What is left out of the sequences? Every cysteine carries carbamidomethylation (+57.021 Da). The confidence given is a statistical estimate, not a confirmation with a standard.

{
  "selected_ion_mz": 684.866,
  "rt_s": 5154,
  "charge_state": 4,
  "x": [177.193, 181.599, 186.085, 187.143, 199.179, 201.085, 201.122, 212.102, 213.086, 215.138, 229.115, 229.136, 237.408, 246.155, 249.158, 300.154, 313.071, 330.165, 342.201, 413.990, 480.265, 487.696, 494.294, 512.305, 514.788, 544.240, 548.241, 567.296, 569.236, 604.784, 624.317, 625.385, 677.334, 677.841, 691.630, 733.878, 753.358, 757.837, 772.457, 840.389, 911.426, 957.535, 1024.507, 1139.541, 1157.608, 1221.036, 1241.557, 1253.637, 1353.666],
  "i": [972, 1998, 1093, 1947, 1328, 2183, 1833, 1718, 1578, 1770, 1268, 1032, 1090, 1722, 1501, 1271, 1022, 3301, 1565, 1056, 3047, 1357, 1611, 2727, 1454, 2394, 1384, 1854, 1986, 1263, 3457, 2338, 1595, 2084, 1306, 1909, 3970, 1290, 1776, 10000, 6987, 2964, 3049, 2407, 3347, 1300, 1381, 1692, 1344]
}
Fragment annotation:
internal GQ 186.085
internal LT-CO 187.143
internal AE 201.085
internal TV 201.122
internal LT 215.138
internal LD 229.115
y2 246.155
internal DLA 300.154
internal TLD 330.165
internal LDL 342.201
y4 480.265
b5-H2O 494.294
b5 512.305
y5 567.296
y6 624.317
b6 625.385
y13++ 677.334
y13++ isotope 677.841
y14++ 733.878
y7 753.358
b7 772.457
y8 840.389
y9 911.426
b9 957.535
y10 1024.507
y11 1139.541
b11 1157.608
y13 1353.666
Proposed peptide: TPLTVLFGQAEILTLDLASEGSPHAR, probability 0.98
Molecular formula: C122H198N32O39; Calculated mass: 2735.4494 Da; Bonds covered: 16 of 25; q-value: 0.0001; Neutral mass: 2735.435 Da

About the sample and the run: Digestion enzyme: trypsin. Spectra were acquired by HCD fragmentation; the instrument was Orbitrap Fusion Lumos.